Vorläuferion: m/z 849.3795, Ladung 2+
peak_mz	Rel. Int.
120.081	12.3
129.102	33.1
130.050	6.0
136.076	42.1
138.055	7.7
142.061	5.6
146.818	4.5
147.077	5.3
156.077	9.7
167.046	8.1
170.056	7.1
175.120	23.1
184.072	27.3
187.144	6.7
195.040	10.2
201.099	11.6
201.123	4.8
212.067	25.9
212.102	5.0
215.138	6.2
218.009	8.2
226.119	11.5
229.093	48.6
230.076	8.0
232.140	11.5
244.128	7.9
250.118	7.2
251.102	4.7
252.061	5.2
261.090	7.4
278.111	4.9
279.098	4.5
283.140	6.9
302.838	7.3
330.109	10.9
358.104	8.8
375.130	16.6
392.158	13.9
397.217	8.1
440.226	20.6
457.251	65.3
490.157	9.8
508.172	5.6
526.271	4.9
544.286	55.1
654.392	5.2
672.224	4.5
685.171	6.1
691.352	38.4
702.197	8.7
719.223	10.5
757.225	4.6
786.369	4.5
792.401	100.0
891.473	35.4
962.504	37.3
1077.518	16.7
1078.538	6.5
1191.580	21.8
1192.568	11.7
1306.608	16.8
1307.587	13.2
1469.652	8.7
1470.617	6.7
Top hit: NNYDNDAVTFSPQGR (high)
Modified residues: none
Formula: C71H104N22O27
Theoretical neutral mass: 1696.7441 Da
Bond coverage: 12 of 14
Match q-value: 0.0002
Ions assigned:
F immonium	120.081
Y immonium	136.076
y1	175.120
a2	201.099
int. VT	201.123
b2-NH3	212.067
int. PQ	226.119
b2	229.093
int. DN	230.076
y2	232.140
int. NY-CO	250.118
int. YD-CO	251.102
int. NY	278.111
int. YD	279.098
int. PQG	283.140
b3-NH3	375.130
b3	392.158
y4-NH3	440.226
y4	457.251
b4-NH3	490.157
y5-H2O	526.271
y5	544.286
y6	691.352
b6-NH3	719.223
y7	792.401
y8	891.473
y9	962.504
y10	1077.518
y11	1191.580
y12	1306.608
y13	1469.652

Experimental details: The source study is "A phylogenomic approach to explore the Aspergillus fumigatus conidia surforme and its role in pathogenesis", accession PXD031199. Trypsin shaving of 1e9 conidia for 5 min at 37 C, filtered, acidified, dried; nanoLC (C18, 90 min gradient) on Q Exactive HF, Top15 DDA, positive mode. Experimental condition: material: conidial surface peptides (trypsin shaving); medium: potato dextrose agar. Protein cleavage by trypsin. Data were collected on Q Exactive HF.